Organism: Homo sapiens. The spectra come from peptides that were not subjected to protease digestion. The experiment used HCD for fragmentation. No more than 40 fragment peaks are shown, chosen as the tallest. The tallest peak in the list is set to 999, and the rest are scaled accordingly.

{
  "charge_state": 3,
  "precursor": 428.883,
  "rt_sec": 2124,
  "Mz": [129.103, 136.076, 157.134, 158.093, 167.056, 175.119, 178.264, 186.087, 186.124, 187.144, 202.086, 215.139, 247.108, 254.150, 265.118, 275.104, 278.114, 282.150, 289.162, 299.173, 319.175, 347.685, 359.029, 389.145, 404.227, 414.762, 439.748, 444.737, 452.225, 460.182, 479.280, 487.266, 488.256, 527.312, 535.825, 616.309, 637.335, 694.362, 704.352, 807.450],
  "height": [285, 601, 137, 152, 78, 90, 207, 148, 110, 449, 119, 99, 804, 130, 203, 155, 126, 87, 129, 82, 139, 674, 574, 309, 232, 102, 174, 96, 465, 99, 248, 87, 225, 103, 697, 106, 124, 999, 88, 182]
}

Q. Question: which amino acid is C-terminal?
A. R (arginine).

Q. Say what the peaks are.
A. 694.362 (y6), 347.685 (y6^2), 136.076 (Y immonium), 452.225 (y3), 389.145 (b3-18), 404.227 (y7^2), 488.256 (y9-17^2), 265.118 (a2), 807.450 (y7), 439.748 (y8^2), 275.104 (b2-18), 158.093 (y1-17), 186.087 (int(NA)), 319.175 (y5^2), 289.162 (y2), 278.114 (int(YN)), 186.124 (int(GK)), 460.182 (b4-18), 175.119 (y1), 282.150 (y4-17^2), 299.173 (int(NAI))

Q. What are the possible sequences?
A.
1. EYNAIGGKYNR - secure

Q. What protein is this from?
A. Farnesyl pyrophosphate synthase (FDPS, P14324), residues 116 to 126.

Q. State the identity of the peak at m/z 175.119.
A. Peak at m/z 175.119, assigned y1: the last residue (R), charge 1+.

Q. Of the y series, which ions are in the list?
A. y1, y2, y3, y5, y6, y7 and y8.